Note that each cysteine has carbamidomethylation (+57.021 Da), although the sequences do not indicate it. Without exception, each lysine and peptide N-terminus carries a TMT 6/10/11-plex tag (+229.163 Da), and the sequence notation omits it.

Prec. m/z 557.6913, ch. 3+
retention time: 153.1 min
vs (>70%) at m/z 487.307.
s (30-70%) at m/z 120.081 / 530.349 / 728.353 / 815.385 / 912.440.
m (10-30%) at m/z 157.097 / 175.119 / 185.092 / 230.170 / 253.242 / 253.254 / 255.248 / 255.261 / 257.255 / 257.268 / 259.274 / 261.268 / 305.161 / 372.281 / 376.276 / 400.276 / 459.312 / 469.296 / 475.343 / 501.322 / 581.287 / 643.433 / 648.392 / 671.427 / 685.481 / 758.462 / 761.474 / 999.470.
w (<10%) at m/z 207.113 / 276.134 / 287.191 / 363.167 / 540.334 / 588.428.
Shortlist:
1) GTIFLAGPPLVK (confident)
Mods: only the fixed ones
Molecular formula: C75[13C]8H137N15[15N]2O18
Monoisotopic mass: 1670.0537 Da
Mass error: -0.9 ppm
Share of listed intensity explained: 20%
Backbone bonds with an ion: 8 of 11
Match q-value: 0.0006
Protein: methylcrotonoyl-CoA carboxylase (MGAL_10B089608, A0A8B6HAN5)
Location: 239-250
Species: Mytilus galloprovincialis
Annotated peaks: immonium F 120.081; b4 648.392; y4 685.481; b3 501.322; y1 376.276; tag ion 230.170; y2 475.343; b5 761.474; b1 287.191; y3 588.428
Another precursor seems to contribute: GLSAISPSFQMFR [z=3] - y1 175.119; b2 400.276; b3 487.307; y4 581.287; b5 671.427; y5 728.353; b6 758.462; y6 815.385; y7 912.440; y8 999.470

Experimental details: Source species: Mytilus galloprovincialis. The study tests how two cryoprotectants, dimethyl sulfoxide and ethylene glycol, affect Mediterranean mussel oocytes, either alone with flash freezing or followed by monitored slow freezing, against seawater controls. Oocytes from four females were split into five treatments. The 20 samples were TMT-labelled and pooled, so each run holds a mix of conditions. Sample details: material: oocytes; multiplexed conditions: seawater control, DMSO 1.5 M, ethylene glycol 1.5 M, each cryoprotectant with flash freezing or monitored slow freezing; fraction: 8. The enzyme used for digestion was trypsin. Instrument: LTQ Orbitrap Elite.